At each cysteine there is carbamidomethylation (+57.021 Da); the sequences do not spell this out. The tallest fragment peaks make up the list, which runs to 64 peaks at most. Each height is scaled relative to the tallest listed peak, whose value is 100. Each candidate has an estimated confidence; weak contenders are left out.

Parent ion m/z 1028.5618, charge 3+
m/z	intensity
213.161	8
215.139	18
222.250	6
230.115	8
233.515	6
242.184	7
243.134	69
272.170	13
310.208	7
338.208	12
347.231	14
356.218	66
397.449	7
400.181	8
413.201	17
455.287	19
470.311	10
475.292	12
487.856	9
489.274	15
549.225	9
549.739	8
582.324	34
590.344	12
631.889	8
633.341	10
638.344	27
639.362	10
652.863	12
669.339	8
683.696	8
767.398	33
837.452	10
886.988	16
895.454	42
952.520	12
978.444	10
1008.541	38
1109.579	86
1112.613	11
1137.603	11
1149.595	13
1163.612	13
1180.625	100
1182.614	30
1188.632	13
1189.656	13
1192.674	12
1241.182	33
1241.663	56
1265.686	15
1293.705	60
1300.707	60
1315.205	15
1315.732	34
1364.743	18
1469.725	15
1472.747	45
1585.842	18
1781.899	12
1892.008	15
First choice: ELIVFPHN[Deamidated]LKPLSDSVIATIQEYQSLK - 99%
Modifications: deamidation on N8 | Precursor error: +1.5 ppm | Matched intensity: 60% | Bonds covered: 14 of 26 | Protein's organism: Homo sapiens | Measured neutral mass: 3082.664 Da | Order not shown by the fragments: E1-L2, P6-K10, P11-V16, S25-K27
Annotated peaks:
internal IV	213.16
a2	215.14
y2-H2O	242.18
b2	243.13
b3-H2O	338.21
y3	347.23
b3	356.22
internal PLSD	413.20
b4	455.29
y4	475.29
y5	638.34
y6	767.40
b15-H2O²⁺	837.45
b16-H2O²⁺	886.99
y7	895.45
b17²⁺	952.52
y8	1008.54
y9	1109.58
y10-NH3	1163.61
y10	1180.63
b10	1192.67
y22²⁺	1241.66
y11	1293.71
y23²⁺	1315.21
y24²⁺	1364.74
y17	1892.01

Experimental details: Species: Homo sapiens. The sample: run type: fraction series; strain: Hep3B; material: cells; health: hepatocellular carcinoma; method: Q Exactive, data-dependent LC-MS/MS; fraction: fraction 20. The experiment used HCD for fragmentation.